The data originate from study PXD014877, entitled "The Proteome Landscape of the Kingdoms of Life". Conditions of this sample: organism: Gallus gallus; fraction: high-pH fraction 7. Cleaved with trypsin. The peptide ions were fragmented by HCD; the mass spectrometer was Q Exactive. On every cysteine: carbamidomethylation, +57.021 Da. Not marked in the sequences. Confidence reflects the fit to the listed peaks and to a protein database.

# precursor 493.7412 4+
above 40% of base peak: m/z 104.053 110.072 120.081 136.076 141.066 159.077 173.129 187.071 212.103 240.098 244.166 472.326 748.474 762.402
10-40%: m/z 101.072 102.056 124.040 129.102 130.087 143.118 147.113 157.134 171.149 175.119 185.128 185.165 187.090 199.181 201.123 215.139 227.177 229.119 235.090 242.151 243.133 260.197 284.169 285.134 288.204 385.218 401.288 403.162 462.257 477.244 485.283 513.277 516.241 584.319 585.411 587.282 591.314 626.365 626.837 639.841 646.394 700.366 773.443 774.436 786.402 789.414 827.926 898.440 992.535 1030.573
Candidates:
#1 GEMMDLQHGSLFLQTHK, confident, 99%
Elemental formula: C85H134N24O26S2
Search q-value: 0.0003
Protein's organism: Gallus gallus
Precursor neutral mass: 1970.936 Da
Peak assignments:
101.072,imm. Q
102.056,imm. E
104.053,imm. M
110.072,imm. H
120.081,imm. F
129.102,y1-H2O
130.087,y1-NH3
147.113,y1
159.077,a2
187.071,b2
284.169,y2
385.218,y3
513.277,y4
584.319,y10^2+
626.365,y5
639.841,y11-NH3^2+
762.402,y13^2+
773.443,y6
827.926,y14^2+
1030.573,y9